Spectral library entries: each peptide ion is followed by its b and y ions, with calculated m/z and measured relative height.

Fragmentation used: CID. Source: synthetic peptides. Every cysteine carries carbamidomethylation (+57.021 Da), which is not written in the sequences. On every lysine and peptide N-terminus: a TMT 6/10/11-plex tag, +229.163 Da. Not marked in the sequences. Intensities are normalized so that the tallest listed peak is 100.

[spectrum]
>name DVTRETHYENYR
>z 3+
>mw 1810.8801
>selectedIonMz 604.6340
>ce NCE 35
(175.119) 5 "y1", (338.182) 8 "y2", (345.197) 35 "b1", (351.211) 21 "b4^2", (415.732) 18 "b5^2", (441.199) 13 "y6^2", (444.266) 19 "b2", (452.225) 42 "y3"
(466.256) 11 "b6^2", (491.723) 8 "y7^2", (534.785) 39 "b7^2", (545.313) 13 "b3", (556.244) 8 "y8^2", (581.268) 29 "y4", (616.317) 19 "b8^2", (634.294) 5 "y9^2"
(680.838) 76 "b9^2", (684.818) 13 "y10^2", (701.414) 3 "b4", (734.352) 100 "y11^2", (737.860) 79 "b10^2", (744.331) 42 "y5", (819.391) 48 "b11^2", (830.457) 10 "b5"
(881.390) 18 "y6", (982.438) 13 "y7", (1111.480) 8 "y8"

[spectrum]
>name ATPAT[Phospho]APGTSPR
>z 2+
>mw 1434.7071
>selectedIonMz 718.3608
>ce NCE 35
(272.172) 4 "y2", (301.207) 5 "b1", (359.204) 3 "y3", (402.255) 14 "b2", (433.692) 2 "y8^2", (460.251) 1 "y4", (499.308) 2 "b3", (517.273) 3 "y5"
(568.261) 4 "y11^2", (570.345) 5 "b4", (614.326) 27 "y6", (685.363) 100 "y7", (751.359) 2 "b5", (822.396) 2 "b6", (866.377) 2 "y8", (919.449) 1 "b7"
(937.414) 7 "y9", (1034.467) 10 "y10", (1077.518) 1 "b9", (1135.514) 6 "y11", (1164.550) 1 "b10", (1261.603) 1 "b11"

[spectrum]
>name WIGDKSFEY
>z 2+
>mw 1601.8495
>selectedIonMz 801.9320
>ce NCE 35
(416.250) 29 "b1", (458.192) 8 "y3", (529.334) 28 "b2", (573.340) 13 "b6^2", (586.355) 5 "b3", (594.311) 1 "y8^2", (646.874) 28 "b7^2", (701.382) 100 "b4"
(711.395) 96 "b8^2", (902.482) 94 "y5", (1017.509) 5 "y6", (1074.531) 41 "y7", (1145.672) 1 "b6", (1187.615) 32 "y8"

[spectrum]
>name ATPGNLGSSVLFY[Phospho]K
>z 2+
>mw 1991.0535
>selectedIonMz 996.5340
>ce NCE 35
(301.207) 6 "b1", (376.276) 18 "y1", (402.255) 22 "b2", (499.308) 3 "b3", (556.329) 5 "b4", (576.799) 1 "y7^2", (605.310) 1 "y8^2", (619.305) 16 "y2"
(670.372) 12 "b5", (718.873) 2 "y10^2", (747.384) 4 "y11^2", (766.374) 21 "y3", (783.456) 16 "b6", (795.910) 5 "y12^2", (840.478) 9 "b7", (846.434) 14 "y13^2"
(879.458) 28 "y4", (927.510) 8 "b8", (978.526) 100 "y5", (1014.542) 10 "b9", (1065.558) 9 "y6", (1113.610) 17 "b10", (1152.590) 8 "y7", (1209.612) 21 "y8"
(1226.694) 11 "b11", (1322.696) 8 "y9", (1373.763) 10 "b12", (1436.739) 4 "y10", (1493.760) 10 "y11", (1590.813) 28 "y12", (1616.792) 6 "b13", (1691.861) 2 "y13"

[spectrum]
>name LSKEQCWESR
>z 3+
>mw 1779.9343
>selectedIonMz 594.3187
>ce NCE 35
(175.119) 1 "y1", (262.151) 25 "y2", (343.254) 3 "b1", (394.276) 3 "b3^2", (430.286) 1 "b2", (458.797) 14 "b4^2", (522.826) 10 "b5^2", (577.273) 2 "y4"
(602.842) 8 "b6^2", (676.335) 2 "y8^2", (695.881) 19 "b7^2", (719.851) 8 "y9^2", (737.304) 3 "y5", (760.403) 100 "b8^2", (803.919) 12 "b9^2", (865.362) 4 "y6"
(994.405) 1 "y7"

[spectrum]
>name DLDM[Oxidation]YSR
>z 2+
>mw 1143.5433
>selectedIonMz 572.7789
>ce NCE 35
(175.119) 12 "y1", (262.151) 4 "y2", (344.142) 8 "y5^2", (345.197) 100 "b1", (425.214) 12 "y3", (458.281) 62 "b2", (687.277) 8 "y5", (720.344) 31 "b4"
(800.361) 31 "y6", (883.407) 23 "b5", (970.439) 23 "b6"

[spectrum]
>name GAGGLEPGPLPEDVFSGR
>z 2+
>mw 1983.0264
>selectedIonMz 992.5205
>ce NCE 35
(287.192) 1 "b1", (358.229) 4 "b2", (415.250) 5 "b3", (466.241) 3 "y4", (472.272) 14 "b4", (558.788) 3 "y10^2", (565.309) 37 "y5", (585.356) 22 "b5"
(680.336) 9 "y6", (714.398) 83 "b6", (811.451) 4 "b7", (868.473) 7 "b8", (906.432) 24 "y8", (965.525) 1 "b9", (1078.609) 19 "b10", (1116.568) 8 "y10"
(1173.590) 6 "y11", (1270.643) 100 "y12", (1304.705) 5 "b12", (1399.685) 5 "y13", (1419.732) 21 "b13", (1512.769) 2 "y14", (1518.800) 3 "b14", (1569.791) 2 "y15"
(1626.812) 3 "y16", (1665.869) 1 "b15", (1697.849) 1 "y17", (1809.922) 2 "b17"

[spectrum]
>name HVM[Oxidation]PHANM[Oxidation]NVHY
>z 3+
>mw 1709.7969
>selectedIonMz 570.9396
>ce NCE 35
(307.170) 1 "b3^2", (319.140) 5 "y2", (367.229) 2 "b1", (424.226) 3 "b5^2", (432.687) 2 "y7^2", (459.745) 1 "b6^2", (466.298) 2 "b2", (501.217) 19 "y8^2"
(516.766) 10 "b7^2", (549.743) 100 "y9^2", (590.284) 1 "b8^2", (613.333) 4 "b3", (647.305) 7 "b9^2", (696.839) 26 "b10^2", (765.369) 2 "b11^2", (793.330) 1 "y6"
(864.367) 2 "y7"

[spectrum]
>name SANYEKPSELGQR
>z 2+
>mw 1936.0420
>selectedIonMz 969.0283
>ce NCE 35
(317.202) 7 "b1", (360.199) 8 "y3", (388.239) 8 "b2", (473.283) 41 "y4", (502.282) 22 "b3", (572.338) 23 "y8^2", (576.327) 10 "b6^2", (602.326) 5 "y5"
(624.853) 1 "b7^2", (636.859) 2 "y9^2", (665.346) 20 "b4", (668.369) 5 "b8^2", (689.358) 8 "y6", (718.391) 17 "y10^2", (732.890) 20 "b9^2", (775.412) 13 "y11^2"
(786.410) 100 "y7", (789.432) 14 "b10^2", (794.388) 70 "b5", (810.931) 23 "y12^2", (817.943) 13 "b11^2", (881.972) 39 "b12^2", (1143.668) 79 "y8", (1151.646) 73 "b6"
(1248.699) 2 "b7", (1272.711) 18 "y9", (1335.731) 5 "b8", (1435.774) 13 "y10", (1464.773) 31 "b9", (1549.817) 14 "y11", (1577.858) 6 "b10", (1620.854) 10 "y12"
(1634.879) 3 "b11", (1762.938) 23 "b12"

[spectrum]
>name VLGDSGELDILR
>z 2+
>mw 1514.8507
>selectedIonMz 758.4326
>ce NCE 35
(288.203) 10 "y2", (329.239) 29 "b1", (379.724) 4 "y6^2", (401.287) 48 "y3", (408.235) 2 "y7^2", (442.323) 25 "b2", (451.751) 2 "y8^2", (499.344) 13 "b3"
(516.314) 8 "y4", (537.775) 4 "y10^2", (594.317) 8 "y11^2", (614.371) 100 "b4", (629.398) 33 "y5", (701.403) 25 "b5", (815.462) 8 "y7", (887.467) 40 "b7"
(902.494) 94 "y8", (1000.551) 13 "b8", (1017.521) 8 "y9", (1074.543) 31 "y10", (1115.578) 71 "b9", (1187.627) 37 "y11", (1228.662) 21 "b10", (1341.746) 17 "b11"

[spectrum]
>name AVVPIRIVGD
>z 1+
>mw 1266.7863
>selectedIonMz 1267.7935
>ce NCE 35
(400.276) 43 "b2", (499.344) 100 "b3", (559.320) 4 "y5", (596.397) 5 "b4", (672.404) 2 "y6", (709.481) 24 "b5", (769.457) 34 "y7", (865.582) 48 "b6"
(868.525) 13 "y8", (967.594) 11 "y9", (978.666) 14 "b7", (1077.735) 23 "b8", (1134.756) 81 "b9"